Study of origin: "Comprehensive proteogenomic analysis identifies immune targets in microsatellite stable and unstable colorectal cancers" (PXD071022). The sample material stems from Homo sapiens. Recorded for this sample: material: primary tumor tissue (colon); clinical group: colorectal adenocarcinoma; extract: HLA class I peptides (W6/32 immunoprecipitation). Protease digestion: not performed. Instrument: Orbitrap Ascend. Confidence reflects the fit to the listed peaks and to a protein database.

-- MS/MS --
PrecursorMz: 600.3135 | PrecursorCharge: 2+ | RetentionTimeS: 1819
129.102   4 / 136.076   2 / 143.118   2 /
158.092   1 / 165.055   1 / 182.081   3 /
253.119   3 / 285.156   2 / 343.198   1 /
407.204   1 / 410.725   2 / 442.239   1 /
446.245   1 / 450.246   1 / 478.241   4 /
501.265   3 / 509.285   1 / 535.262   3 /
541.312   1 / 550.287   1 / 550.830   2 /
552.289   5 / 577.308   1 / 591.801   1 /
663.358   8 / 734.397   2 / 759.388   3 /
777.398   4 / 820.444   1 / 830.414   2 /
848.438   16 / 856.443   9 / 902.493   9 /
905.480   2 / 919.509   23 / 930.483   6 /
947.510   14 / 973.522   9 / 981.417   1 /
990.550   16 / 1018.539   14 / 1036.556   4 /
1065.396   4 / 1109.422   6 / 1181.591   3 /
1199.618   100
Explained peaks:
182.081 y1 +Y
253.119 y2 +A
407.204 b3 +RSY
478.241 b4 +A
535.262 b5 +G
663.358 b6 +K
777.398 b7 +N
848.438 b8 +A
947.510 b9 +V
1018.539 b10 +A
759.388 b7-H2O
930.483 b9-NH3
501.265 b10-NH3++
450.246 a4
820.444 a8
919.509 a9
990.550 a10
591.801 prec-NH3++
1199.618 prec
285.156 int. NAV
136.076 immonium Y
Candidate sequences:
  RSYAGKNAVAY (prob. 0.99)
Modifications: none; Theoretical neutral mass: 1198.6095 Da; Precursor error: +2.5 ppm; Intensity explained: 75%; Backbone bonds with an ion: 8 of 10; Species: Homo sapiens